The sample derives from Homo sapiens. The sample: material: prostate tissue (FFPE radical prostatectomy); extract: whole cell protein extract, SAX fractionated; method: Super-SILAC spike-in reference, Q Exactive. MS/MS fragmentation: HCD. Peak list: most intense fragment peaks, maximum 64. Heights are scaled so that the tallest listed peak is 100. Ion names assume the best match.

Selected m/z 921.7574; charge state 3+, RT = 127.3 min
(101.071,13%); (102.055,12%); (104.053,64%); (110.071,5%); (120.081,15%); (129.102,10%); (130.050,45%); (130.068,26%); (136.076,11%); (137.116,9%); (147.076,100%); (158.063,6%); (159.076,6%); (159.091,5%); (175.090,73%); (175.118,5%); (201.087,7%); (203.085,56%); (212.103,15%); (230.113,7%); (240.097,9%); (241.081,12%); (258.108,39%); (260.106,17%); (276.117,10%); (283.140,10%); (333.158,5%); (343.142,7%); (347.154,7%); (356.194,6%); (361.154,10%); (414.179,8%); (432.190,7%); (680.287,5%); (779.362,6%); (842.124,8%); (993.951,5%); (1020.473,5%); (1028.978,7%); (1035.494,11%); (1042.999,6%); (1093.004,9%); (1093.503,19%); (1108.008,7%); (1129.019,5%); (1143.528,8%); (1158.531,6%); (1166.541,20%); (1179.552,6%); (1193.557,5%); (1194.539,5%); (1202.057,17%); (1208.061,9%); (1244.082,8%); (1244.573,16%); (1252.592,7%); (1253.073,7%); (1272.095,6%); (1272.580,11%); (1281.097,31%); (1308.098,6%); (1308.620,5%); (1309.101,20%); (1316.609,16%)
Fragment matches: 147.076 y1 +Q, 276.117 y2 +E, 347.154 y3 +A, 680.287 y6 +FGE, 779.362 y7 +V, 1035.494 y17++, 1093.004 y18++ +D, 1166.541 y19++ +F, 1202.057 y20++ +A, 1252.592 y21++ +T, 1281.097 y22++ +G, 1316.609 y23++ +A, 203.085 b2 +MA, 260.106 b3 +G, 361.154 b4 +T, 432.190 b5 +A, 1244.573 b22++, 1309.101 b23++ +E, 130.050 y1-NH3, 258.108 y2-H2O, 1193.557 y20-NH3++, 1244.082 y21-NH3++, 1272.095 y22-H2O++, 1272.580 y22-NH3++, 1308.098 y23-NH3++, 343.142 b4-H2O, 414.179 b5-H2O, 175.090 a2, 333.158 a4, 159.076 internal-GT, 201.087 internal-EA, 212.103 internal-AGT-H2O, 230.113 internal-AGT, 101.071 immonium Q, 102.055 immonium E, 104.053 immonium M, 120.081 immonium F, 1093.503 y18++ iso1
Top hit: MAGTAFDFENMKRKQNDVFGEAEQ, near certain, 99%
Calculated mass: 2762.2428 Da | Source protein: Rab GDP dissociation inhibitor alpha (GDI1, P31150) | Protein's organism: Homo sapiens